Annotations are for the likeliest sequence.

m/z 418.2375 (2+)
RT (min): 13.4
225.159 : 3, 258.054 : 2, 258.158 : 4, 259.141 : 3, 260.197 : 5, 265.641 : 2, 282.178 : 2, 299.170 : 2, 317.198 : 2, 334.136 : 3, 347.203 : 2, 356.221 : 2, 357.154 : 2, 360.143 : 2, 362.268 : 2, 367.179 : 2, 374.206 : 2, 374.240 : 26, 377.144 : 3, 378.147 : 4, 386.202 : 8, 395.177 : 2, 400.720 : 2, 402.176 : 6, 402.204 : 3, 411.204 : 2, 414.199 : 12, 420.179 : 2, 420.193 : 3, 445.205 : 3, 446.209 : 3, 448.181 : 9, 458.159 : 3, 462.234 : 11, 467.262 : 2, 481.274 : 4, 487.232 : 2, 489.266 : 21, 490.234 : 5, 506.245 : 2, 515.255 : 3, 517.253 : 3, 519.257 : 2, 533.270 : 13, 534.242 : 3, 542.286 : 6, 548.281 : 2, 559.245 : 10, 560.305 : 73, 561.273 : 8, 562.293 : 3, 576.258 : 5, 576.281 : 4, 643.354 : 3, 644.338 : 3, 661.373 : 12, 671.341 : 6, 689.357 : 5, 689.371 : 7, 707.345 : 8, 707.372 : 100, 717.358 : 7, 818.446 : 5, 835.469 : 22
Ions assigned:
y_2 +LK 260.197
y_4 +GG 374.240
y_5 +D 489.266
y_6 +A 560.305
y_7 +F 707.372
b_4 462.234
b_5 +G 519.257
b_6 +G 576.281
b_7 +L 689.357
b_2-H2O 258.158
b_2-NH3 259.141
b_4-NH3 445.205
b_6-NH3 559.245
a_6 548.281
prec 835.469
Top hit: KFADGGLK [99%]
Elemental formula: C38H62N10O11 | Monoisotopic mass: 834.4600 Da | Error: +0.6 ppm | Bond coverage: 7 of 7 | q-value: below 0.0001 | From protein: DNA-directed RNA polymerase subunit beta (rpoB, B8GZW7) | Location: 284-291 | Organism: Caulobacter vibrioides | Precursor neutral mass: 834.460 Da | Order not shown by the fragments: none

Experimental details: Species sampled: Caulobacter vibrioides NA1000. Recorded for this sample: strain: NA1000; medium: PYE. Enzymatic digestion was performed using trypsin. The instrument used was timsTOF Pro.